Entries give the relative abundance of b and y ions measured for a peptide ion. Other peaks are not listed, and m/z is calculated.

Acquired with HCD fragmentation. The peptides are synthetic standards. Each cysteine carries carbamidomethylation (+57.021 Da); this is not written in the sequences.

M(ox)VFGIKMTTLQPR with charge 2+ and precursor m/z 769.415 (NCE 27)
646.3632;999 [y11++],
715.4097;666 [y6],
846.4502;999 [y7],
974.5452;999 [y8],
1144.6506;666 [y10]

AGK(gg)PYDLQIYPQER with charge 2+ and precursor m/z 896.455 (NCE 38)
175.1190;220 [y1],
304.1616;60 [y2],
371.2037;959 [b3],
432.2201;30 [y3],
468.2565;10 [b4],
494.2484;20 [b8++],
529.2729;649 [y4],
631.3198;20 [b5],
692.3362;450 [y5],
805.4203;280 [y6],
859.4308;20 [b7],
933.4789;260 [y7],
987.4894;20 [b8],
1046.5629;609 [y8],
1161.5898;260 [y9],
1324.6532;130 [y10],
1421.7059;999 [y11]

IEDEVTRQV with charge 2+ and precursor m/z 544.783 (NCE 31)
243.1339;240 [b2],
358.1609;140 [b3],
402.2459;70 [y3],
503.2936;190 [y4],
602.3621;200 [y5],
731.4046;220 [y6],
846.4316;999 [y7],
975.4742;390 [y8]